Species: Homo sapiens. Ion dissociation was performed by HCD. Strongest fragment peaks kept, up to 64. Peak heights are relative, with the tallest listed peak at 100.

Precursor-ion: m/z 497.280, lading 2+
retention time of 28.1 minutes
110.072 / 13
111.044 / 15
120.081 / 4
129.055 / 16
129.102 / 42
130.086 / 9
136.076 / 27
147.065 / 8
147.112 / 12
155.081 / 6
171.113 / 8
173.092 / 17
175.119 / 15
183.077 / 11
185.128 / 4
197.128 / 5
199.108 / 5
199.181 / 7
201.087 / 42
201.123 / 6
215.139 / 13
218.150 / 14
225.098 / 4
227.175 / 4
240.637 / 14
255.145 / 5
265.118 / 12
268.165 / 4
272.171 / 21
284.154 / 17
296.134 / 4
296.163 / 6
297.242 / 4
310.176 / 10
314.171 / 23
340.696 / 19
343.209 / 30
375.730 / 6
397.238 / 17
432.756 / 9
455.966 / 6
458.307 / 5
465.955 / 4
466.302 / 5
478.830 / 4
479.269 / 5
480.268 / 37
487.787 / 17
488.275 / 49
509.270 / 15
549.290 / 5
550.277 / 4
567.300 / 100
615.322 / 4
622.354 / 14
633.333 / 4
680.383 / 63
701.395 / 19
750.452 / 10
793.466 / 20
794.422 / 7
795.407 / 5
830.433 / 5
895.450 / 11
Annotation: 175.119 (y1 +R), 272.171 (y2 +P), 343.209 (y3 +A), 480.268 (y4 +H), 240.637 (y4(2+)), 567.300 (y5 +S), 284.154 (y5(2+)), 680.383 (y6 +L), 340.696 (y6(2+)), 793.466 (y7 +L), 397.238 (y7(2+)), 432.756 (y8(2+) +A), 201.087 (b2 +EA), 314.171 (b3 +L), 255.145 (y2-NH3), 549.290 (y5-H2O), 550.277 (y5-NH3), 183.077 (b2-H2O), 296.163 (b3-H2O), 633.333 (b6-H2O), 173.092 (a2), 488.275 (parent-H2O(2+)), 185.128 (int AL), 199.181 (int LL-CO), 201.123 (int LS), 225.098 (int SH), 227.175 (int LL), 296.134 (int SHA), 110.072 (immonium H)
Likeliest peptide: EALLSHAPR
Assignment confidence: 0.99
PTMs: none
Chemical formula: C43H72N14O13
Matched intensity: 62%
Cleavages seen: 8 of 8
Source protein: Cyclin-dependent kinase 16 (CDK16, Q00536)
Location: 406-414
Organism: Homo sapiens
Order not shown by the fragments: none